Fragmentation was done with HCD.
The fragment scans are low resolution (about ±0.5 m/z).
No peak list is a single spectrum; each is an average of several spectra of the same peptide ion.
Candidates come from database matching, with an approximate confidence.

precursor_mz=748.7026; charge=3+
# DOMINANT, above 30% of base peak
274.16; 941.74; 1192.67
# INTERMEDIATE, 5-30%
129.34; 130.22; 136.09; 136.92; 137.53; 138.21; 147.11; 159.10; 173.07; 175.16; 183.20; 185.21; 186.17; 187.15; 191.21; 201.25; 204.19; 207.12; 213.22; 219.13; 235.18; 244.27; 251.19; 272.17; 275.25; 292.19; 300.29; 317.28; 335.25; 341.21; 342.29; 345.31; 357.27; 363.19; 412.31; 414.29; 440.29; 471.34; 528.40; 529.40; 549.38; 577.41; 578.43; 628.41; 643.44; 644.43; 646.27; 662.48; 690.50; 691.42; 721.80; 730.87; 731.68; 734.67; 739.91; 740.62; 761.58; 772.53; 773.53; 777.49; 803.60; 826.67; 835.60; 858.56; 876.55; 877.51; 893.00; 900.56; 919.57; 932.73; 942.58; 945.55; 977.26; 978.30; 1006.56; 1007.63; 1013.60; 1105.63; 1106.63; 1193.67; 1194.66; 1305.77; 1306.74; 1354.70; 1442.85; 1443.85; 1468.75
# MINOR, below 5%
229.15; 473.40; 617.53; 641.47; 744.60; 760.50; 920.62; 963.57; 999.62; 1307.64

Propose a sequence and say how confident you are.
GSFAPDQVHLSVSFEDGGPLGK
Conf.: 99%
Alternatives: -

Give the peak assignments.
y1: 147.11
y2-H2O: 186.17
y2-NH3: 187.15
y2: 204.19
b3-H2O: 274.16
b3: 292.19
y3-NH3: 300.29
y3: 317.28
a4: 335.25
b4-H2O: 345.31
b4: 363.19
y4: 414.29
y5: 471.34
y6: 528.40
y6 13C: 529.40
y7: 643.44
y14++: 721.80
y8: 772.53
y8 13C: 773.53
y16-H2O++: 826.67
y16++: 835.60
y17++: 893.00
y9: 919.57
y9 13C: 920.62
y18-H2O++: 932.73
y18++: 941.74
y19++: 977.26
y10: 1006.56
y10 13C: 1007.63
y11: 1105.63
y11 13C: 1106.63
y12: 1192.67
y12 13C: 1193.67
y13: 1305.77
y13 13C: 1306.74
y14: 1442.85
y14 13C: 1443.85